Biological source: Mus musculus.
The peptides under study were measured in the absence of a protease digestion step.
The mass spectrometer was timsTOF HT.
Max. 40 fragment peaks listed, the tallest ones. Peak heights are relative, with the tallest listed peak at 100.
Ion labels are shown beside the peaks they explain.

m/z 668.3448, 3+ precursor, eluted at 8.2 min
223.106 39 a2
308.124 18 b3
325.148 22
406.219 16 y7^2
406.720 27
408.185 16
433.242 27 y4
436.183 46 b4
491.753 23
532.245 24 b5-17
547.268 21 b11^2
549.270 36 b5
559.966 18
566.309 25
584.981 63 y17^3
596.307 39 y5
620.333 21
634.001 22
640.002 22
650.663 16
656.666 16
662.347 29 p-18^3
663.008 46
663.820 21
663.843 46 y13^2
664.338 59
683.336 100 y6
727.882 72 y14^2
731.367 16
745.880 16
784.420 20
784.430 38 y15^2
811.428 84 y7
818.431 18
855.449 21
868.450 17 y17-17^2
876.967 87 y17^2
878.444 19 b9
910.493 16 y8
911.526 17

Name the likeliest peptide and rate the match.
SYGQLKSGGSQVKSYGQTK (99%)